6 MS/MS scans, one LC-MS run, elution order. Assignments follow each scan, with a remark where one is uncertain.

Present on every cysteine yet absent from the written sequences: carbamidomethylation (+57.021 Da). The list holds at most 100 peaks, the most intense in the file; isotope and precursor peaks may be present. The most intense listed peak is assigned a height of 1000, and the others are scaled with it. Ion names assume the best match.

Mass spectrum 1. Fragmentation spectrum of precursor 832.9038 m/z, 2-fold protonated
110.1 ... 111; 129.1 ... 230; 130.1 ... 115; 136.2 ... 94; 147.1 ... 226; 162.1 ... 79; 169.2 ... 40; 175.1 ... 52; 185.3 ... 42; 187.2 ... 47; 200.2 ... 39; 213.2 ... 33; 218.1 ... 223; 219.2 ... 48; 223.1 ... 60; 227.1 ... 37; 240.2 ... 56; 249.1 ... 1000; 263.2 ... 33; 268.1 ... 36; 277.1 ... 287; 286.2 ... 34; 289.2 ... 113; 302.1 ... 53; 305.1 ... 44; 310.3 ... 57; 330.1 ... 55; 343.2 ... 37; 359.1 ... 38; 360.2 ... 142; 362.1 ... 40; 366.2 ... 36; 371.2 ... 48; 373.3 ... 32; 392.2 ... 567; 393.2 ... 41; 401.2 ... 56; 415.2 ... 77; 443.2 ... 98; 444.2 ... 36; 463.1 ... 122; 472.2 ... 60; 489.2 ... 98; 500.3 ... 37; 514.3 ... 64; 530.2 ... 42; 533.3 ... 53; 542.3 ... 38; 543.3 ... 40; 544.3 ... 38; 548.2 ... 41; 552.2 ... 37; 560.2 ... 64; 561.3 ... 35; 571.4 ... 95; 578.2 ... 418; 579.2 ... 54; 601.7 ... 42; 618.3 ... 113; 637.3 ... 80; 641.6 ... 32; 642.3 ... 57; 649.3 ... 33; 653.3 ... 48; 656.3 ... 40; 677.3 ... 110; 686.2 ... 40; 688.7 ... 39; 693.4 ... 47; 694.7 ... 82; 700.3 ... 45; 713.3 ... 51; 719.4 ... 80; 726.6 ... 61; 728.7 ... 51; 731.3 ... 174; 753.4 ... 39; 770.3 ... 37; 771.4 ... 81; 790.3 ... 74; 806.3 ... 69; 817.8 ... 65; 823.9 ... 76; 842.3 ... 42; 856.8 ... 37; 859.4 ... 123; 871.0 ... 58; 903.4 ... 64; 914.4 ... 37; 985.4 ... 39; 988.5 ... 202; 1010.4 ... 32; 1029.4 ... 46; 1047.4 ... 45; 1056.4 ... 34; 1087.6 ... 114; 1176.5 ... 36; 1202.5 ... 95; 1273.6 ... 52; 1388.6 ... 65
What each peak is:
ion	m/z
y1 +K	147.1
y2 +A	218.1
y3 +A	289.2
y4 +A	360.2
y5 +E	489.2
y6 +E	618.3
y7 +L	731.3
y7(2+)	366.2
y8 +K	859.4
y9 +E	988.5
y10 +V	1087.6
y11 +D	1202.5
y12 +A	1273.6
y12(2+)	637.3
y13 +D	1388.6
y13(2+)	694.7
b2 +(+26.02)-SY	277.1
b3 +D	392.2
b4 +A	463.1
b5 +D	578.2
b6 +V	677.3
b7 +E	806.3
b9 +KL	1047.4
b10 +E	1176.5
y1-H2O	129.1
y4-NH3	343.2
y5-NH3	472.2
y7-H2O	713.3
b5-H2O	560.2
b9-H2O	1029.4
a2	249.1
a6	649.3
imm Y	136.2
b3 isotope	393.2
b5 isotope	579.2
Assignment: (+26.02)-SYDADVEKLEEAAAK (fairly confident, 85%)

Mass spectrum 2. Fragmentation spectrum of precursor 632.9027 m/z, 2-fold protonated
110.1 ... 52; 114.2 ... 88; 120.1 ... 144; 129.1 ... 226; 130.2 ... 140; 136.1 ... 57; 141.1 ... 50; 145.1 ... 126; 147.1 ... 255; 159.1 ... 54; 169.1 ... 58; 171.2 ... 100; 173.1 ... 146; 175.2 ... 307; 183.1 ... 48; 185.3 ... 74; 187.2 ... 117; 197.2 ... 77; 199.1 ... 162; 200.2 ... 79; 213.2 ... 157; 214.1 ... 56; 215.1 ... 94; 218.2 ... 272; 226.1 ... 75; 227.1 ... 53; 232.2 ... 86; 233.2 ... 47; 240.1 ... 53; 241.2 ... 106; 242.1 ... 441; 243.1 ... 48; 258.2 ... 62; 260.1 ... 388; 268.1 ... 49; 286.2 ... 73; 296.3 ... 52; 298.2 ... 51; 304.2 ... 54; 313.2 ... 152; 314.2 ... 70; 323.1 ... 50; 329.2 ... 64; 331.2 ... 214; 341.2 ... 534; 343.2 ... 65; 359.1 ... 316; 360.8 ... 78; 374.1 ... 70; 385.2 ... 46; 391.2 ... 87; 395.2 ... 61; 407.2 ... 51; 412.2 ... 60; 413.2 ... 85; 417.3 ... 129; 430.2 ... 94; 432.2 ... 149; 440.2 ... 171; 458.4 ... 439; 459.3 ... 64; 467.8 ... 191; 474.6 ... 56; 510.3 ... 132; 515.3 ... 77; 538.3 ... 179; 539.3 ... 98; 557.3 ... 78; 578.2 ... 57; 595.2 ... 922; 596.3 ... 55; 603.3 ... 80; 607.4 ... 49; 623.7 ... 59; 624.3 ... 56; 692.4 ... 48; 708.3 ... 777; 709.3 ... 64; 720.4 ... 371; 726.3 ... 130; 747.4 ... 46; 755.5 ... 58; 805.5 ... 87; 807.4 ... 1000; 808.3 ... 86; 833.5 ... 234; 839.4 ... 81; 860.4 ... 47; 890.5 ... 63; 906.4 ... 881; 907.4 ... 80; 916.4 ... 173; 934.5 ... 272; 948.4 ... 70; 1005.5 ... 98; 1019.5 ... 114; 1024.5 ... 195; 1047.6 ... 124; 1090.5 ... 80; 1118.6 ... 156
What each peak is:
ion	m/z
y1 +K	147.1
y2 +A	218.2
y3 +L	331.2
y4 +T	432.2
y7 +PLI	755.5
b1 +(+26.02)-R	183.1
b4 +VVE	510.3
b5 +P	607.4
b6 +L	720.4
b7 +I	833.5
b7(2+)	417.3
b8 +T	934.5
b8(2+)	467.8
b9 +L	1047.6
b10 +A	1118.6
y1-H2O	129.1
y3-H2O	313.2
b8-H2O	916.4
Assignment: (+26.02)-RVVEPLITLAK (tentative, 50%)

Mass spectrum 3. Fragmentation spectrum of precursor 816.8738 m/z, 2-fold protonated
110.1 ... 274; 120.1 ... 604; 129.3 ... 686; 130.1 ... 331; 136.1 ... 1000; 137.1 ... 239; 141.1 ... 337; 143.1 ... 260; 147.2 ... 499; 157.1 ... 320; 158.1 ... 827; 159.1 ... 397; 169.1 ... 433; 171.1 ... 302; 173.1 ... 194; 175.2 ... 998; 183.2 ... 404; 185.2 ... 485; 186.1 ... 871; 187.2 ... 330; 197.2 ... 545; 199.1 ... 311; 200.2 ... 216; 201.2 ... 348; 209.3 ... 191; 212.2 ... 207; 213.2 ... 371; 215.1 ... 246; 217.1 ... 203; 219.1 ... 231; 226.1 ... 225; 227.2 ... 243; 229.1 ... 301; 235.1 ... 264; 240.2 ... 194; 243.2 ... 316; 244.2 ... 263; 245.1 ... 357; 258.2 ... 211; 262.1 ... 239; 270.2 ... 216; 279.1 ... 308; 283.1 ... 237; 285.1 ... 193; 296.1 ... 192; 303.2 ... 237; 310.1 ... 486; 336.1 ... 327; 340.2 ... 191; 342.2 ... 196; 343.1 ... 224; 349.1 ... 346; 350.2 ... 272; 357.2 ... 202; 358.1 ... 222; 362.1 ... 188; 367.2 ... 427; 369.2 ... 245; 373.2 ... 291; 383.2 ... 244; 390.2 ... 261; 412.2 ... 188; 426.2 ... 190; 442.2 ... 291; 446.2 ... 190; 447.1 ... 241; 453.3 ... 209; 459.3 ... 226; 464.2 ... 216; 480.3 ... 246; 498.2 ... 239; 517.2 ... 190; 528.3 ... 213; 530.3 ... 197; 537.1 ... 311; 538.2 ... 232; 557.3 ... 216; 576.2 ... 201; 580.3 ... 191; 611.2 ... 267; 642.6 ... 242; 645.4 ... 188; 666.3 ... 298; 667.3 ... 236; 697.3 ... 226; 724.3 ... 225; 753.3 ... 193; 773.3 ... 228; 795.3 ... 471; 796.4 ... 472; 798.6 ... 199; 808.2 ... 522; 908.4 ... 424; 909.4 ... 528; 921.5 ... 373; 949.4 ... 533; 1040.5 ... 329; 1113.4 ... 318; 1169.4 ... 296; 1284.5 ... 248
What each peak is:
ion	m/z
y1 +R	175.2
y2 +K	303.2
y3 +S	390.2
y5 +EF	666.3
y6 +E	795.3
y7 +L	908.4
y10(2+) +DEM	642.6
b2 +NA	186.1
b3 +Y	349.1
b4 +D	464.2
b6 +EM	724.3
y1-H2O	157.1
y2-H2O	285.1
y3-NH3	373.2
b4-H2O	446.2
b4-NH3	447.1
b5-NH3	576.2
a2	158.1
imm F	120.1
imm Y	136.1
Assignment: NAYDEMLEEFSKR selected as M+1 (confident, 99%)

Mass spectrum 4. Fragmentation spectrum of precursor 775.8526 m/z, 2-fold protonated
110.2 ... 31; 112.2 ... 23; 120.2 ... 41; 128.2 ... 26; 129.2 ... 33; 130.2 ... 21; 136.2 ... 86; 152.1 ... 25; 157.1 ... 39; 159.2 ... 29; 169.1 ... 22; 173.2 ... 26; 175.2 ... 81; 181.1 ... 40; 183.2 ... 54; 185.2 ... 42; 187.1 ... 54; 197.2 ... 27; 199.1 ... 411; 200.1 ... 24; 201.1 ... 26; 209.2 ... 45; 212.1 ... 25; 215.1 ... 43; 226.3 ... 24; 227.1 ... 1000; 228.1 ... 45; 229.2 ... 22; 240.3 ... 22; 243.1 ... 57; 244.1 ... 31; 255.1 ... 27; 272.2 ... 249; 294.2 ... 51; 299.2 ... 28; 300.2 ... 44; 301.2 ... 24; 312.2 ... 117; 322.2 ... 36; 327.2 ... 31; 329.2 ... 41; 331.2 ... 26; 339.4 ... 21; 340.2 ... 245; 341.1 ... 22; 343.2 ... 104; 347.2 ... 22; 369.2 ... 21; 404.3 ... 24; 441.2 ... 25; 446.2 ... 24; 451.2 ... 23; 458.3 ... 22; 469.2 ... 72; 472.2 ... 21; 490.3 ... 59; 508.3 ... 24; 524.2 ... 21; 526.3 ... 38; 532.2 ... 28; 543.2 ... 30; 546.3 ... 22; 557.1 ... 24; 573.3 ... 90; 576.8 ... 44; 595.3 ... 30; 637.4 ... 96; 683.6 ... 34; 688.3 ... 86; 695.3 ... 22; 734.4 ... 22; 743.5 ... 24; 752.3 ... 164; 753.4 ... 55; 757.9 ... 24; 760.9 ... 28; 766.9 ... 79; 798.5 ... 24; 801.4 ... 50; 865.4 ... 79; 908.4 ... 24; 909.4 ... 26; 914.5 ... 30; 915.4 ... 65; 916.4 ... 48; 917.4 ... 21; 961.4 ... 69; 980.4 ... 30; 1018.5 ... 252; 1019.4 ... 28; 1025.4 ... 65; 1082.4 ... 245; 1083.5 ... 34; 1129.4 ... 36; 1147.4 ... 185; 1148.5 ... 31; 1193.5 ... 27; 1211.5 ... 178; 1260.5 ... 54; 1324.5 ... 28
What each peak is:
ion	m/z
y1 +R	175.2
y2 +P	272.2
y3 +A	343.2
y4 +F	490.3
y5 +M(+15.99)	637.4
y6 +D	752.3
y7 +L	865.4
y8 +C	1025.4
y9 +G	1082.4
y10 +E	1211.5
b2 +(+26.02)-EA	227.1
b3 +I	340.2
b4 +E	469.2
b5 +G	526.3
b8 +CLD	914.5
y1-H2O	157.1
y2-NH3	255.1
y4-H2O	472.2
y6-H2O	734.4
y10-H2O	1193.5
b2-H2O	209.2
b3-H2O	322.2
b4-H2O	451.2
b5-H2O	508.3
a2	199.1
a3	312.2
a4	441.2
imm F	120.2
y6 isotope	753.4
y9 isotope	1083.5
Assignment: (+26.02)-EAIEGCLDM(+15.99)FAPR (leaning, 80%)

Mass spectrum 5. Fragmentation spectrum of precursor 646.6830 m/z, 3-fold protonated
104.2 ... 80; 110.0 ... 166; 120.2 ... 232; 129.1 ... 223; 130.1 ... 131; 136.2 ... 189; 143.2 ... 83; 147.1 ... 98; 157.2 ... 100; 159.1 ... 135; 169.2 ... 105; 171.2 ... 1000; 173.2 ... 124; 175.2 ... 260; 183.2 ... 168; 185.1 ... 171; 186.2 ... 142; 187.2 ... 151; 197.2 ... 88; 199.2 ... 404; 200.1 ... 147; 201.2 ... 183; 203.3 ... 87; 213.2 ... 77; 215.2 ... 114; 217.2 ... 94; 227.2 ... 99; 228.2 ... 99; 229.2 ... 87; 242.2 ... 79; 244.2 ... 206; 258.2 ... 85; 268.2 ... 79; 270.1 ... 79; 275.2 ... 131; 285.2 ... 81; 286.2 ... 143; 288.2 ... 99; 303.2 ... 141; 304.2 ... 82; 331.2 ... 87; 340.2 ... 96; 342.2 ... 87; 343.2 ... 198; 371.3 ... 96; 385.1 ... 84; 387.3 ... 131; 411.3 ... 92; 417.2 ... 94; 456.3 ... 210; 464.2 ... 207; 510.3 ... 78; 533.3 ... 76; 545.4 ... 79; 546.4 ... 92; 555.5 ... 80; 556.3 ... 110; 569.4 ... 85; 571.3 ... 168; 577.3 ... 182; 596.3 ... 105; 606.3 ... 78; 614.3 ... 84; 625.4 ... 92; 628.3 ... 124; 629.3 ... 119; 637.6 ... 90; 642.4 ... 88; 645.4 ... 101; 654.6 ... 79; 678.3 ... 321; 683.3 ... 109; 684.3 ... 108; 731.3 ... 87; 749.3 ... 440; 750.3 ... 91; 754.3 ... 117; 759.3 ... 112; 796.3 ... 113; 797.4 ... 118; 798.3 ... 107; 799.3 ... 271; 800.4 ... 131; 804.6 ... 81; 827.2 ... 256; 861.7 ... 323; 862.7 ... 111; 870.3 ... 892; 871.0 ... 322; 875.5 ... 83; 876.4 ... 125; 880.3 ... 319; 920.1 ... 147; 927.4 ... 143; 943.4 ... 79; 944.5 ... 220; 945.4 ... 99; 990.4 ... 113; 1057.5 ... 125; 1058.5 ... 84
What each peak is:
ion	m/z
y1 +K	147.1
y2 +D(-18.01)	244.2
y4 +LV	456.3
y15(2+)	827.2
y16(2+) +S	870.3
y17(2+) +V	920.1
b2 +VV	199.2
b3 +S	286.2
y1-H2O	129.1
b3-H2O	268.2
a2	171.2
a3	258.2
y3 or b4	343.2
y5 or b11(2+)	571.3
imm H	110.0
imm F	120.2
Assignment: VVSGGTENHLFLLDLVD(-18.01)K (fairly confident, 90%)

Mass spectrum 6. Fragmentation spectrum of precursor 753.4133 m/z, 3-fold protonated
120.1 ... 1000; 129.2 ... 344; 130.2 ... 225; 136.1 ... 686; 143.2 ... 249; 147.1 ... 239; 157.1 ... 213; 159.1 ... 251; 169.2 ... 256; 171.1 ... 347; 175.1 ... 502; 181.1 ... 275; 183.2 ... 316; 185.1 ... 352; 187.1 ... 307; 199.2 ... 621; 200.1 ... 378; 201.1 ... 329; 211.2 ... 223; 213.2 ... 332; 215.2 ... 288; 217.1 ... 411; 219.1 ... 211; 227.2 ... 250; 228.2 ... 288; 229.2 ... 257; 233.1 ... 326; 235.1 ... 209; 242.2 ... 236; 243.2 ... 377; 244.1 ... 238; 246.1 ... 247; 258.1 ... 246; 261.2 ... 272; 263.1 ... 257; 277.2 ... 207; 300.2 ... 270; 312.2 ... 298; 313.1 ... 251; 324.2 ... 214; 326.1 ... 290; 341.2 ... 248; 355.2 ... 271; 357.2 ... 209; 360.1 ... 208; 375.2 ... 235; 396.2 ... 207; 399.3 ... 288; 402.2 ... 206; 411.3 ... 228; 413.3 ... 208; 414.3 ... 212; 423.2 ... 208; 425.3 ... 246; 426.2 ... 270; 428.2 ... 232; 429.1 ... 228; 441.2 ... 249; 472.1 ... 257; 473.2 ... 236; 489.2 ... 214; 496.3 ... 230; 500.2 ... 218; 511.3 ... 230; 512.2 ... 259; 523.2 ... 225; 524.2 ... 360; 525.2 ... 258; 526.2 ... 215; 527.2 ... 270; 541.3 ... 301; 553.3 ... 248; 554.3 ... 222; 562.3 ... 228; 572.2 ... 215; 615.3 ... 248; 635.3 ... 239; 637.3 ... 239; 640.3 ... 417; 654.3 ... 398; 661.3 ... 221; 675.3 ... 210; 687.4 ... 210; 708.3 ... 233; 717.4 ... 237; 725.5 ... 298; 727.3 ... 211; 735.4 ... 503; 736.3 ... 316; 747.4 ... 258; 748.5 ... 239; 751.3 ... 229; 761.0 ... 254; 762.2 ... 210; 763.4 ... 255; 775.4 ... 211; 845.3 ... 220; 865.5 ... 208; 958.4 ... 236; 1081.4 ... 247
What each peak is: no assignments
Assignment: none found

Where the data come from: The sample was sourced from Salmonella phage SPN3US. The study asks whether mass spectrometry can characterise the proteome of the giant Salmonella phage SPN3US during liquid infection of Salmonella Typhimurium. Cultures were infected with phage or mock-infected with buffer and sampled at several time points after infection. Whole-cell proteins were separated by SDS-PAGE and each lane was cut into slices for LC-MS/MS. Sample details: material: cells; medium: M9CA medium with glucose. Proteolytic enzyme: trypsin. Measurements were performed with Orbitrap Fusion Lumos as the instrument. Fragment masses are of low resolution, good to about 0.5 m/z.